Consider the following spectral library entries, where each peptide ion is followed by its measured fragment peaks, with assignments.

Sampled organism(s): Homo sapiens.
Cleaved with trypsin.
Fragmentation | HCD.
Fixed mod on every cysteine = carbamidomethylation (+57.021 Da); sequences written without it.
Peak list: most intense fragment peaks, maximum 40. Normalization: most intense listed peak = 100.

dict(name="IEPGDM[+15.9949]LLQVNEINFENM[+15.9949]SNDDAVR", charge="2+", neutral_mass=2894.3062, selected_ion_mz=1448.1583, peak_mz=[175.1189,270.1083,345.2242,417.1437,460.2511,502.2326,528.1749,530.2275,579.3127,615.3167,641.2600,643.3117,754.3436,771.3704,772.3564,776.3528,870.4387,885.4379,923.3880,1013.4961,1037.4304,1112.5648,1113.5394,1166.4720,1226.6122,1263.5958,1286.5869,1287.0837,1295.0990,1295.5944,1313.5419,1318.5858,1327.0972,1327.5928,1364.5765,1427.5851,1428.5765,1783.7544,1784.7469,1883.8121], int=[18,12,22,15,19,10,12,27,9,10,12,32,10,23,21,15,23,18,13,13,13,14,11,11,11,9,10,19,21,61,12,20,34,100,8,21,26,14,19,12], ion=["y1","int. PGD","y3","int. PGDM[+15.9949]","y4","","","int. PGDM[+15.9949]L","","","b6-H2O","int. PGDM[+15.9949]LL","b7-H2O","","b7","y7","","b8","y8","b9","y9","b10","","y10","b11","","","","y23-CH4SO++","y23-CH4SO++ isotope","y11","y23-NH3++","y23++","y23++ isotope","","y12","y12 isotope","y15","y15 isotope",""])
Reliability: 0.98